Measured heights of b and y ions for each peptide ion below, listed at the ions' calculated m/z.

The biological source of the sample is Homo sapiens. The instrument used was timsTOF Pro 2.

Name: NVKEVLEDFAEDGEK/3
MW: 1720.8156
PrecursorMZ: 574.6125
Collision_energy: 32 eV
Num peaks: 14
398.180 43 y7²⁺
448.204 45 y4
471.256 56 b4
570.325 70 b5
577.246 74 y5
648.284 57 y6
683.409 51 b6
788.362 35 b14²⁺
795.352 100 y7
812.451 42 b7
910.379 58 y8
927.478 68 b8
1039.422 36 y9
1074.547 35 b9

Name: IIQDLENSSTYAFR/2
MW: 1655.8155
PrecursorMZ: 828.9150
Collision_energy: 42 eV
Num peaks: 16
355.234 81 b3
393.224 69 y3
470.261 79 b4
556.288 36 y4
657.336 71 y5
712.388 42 b6
744.367 39 y6
826.430 45 b7
831.400 48 y7
913.463 40 b8
945.442 31 y8
1000.495 53 b9
1074.485 100 y9
1187.569 38 y10
1302.596 23 y11
1430.655 46 y12

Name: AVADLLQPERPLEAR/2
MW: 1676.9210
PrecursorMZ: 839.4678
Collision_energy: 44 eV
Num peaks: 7
357.177 7 b4
470.261 67 b5
585.336 100 y5
711.404 89 b7
1093.600 40 b10
1432.779 38 b13
1436.786 17 y12